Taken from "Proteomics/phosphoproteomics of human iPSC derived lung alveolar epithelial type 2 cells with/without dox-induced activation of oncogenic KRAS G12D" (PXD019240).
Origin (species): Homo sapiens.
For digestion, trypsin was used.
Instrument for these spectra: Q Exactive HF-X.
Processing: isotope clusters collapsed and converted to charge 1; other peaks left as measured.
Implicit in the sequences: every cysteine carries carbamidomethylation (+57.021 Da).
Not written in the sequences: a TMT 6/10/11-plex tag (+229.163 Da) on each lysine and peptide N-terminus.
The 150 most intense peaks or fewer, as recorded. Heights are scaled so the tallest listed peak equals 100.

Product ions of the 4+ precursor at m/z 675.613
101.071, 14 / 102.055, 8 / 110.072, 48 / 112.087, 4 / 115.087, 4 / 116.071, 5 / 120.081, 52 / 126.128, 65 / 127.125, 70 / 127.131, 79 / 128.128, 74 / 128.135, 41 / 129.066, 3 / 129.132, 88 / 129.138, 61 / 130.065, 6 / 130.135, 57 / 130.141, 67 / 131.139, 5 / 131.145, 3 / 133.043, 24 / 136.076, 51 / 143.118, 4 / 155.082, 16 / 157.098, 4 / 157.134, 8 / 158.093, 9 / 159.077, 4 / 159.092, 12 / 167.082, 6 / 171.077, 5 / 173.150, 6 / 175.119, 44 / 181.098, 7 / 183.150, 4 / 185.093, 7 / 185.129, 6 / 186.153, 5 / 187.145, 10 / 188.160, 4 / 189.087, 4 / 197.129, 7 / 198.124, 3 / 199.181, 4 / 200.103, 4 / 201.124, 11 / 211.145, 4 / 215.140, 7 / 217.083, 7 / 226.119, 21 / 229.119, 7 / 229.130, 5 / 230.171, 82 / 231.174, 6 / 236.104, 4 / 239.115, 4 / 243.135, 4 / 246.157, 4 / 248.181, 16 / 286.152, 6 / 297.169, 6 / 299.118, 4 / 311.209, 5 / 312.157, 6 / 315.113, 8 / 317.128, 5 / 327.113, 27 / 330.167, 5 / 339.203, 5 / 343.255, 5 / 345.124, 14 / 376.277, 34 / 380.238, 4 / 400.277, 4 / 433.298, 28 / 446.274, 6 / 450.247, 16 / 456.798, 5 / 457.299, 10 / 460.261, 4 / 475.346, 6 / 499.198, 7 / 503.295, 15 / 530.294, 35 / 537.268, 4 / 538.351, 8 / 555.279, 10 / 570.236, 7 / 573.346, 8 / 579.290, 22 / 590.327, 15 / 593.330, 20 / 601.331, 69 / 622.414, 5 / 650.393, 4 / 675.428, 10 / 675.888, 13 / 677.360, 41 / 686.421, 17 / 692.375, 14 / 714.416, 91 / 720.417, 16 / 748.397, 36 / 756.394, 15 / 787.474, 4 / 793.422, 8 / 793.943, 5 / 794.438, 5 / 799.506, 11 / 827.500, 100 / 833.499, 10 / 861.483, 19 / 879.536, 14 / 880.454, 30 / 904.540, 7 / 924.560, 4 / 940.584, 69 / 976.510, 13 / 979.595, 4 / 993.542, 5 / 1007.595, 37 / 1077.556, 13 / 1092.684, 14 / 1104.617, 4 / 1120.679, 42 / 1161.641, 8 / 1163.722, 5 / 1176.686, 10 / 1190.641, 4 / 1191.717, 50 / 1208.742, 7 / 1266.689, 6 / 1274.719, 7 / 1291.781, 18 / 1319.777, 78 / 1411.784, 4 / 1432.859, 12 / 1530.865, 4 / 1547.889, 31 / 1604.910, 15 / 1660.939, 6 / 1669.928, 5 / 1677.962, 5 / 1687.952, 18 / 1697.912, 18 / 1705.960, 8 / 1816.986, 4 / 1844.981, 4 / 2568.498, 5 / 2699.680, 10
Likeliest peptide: YHALLIPSCPGALTDLASSGSLAR, probability 0.99
Bonds covered: 16 of 23
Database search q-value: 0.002
Protein's organism: Homo sapiens
Order not fixed by the main ion series: Y1-H2, P7-A12, S21-L22
Peak assignments: y1 (175.119); y2 (246.157); y4 (446.274); y5 (503.295); y6 (590.327); y7 (677.360); y8 (748.397); y9 (861.483); y10 (976.510); y11 (1077.556); y12 (1190.641); b2 (530.294); b3 (601.331); b4 (714.416); b5 (827.500); b6 (940.584); y1-17 (158.093); y2-17 (229.130); b9-18 (1266.689); a4 (686.421); a5 (799.506); internal PGA (226.119); internal LTD-18 (312.157); internal CPG (315.113); internal PSC-18 (327.113); internal LTD (330.167); internal PGAL (339.203); internal PSC (345.124); internal PSCPG (499.198); internal PGALTD (555.279); internal PSCPGA (570.236); immonium H (110.072); immonium R-17 (112.087); immonium C(cam) (133.043); immonium Y (136.076); cleaved tag (230.171); reporter ion (126.128); reporter ion (127.125); reporter ion (127.131); reporter ion (128.128); reporter ion (128.135); reporter ion (129.132); reporter ion (129.138); reporter ion (130.135); reporter ion (130.141); reporter ion (131.139); reporter ion (131.145); cleaved tag M+1 (231.174)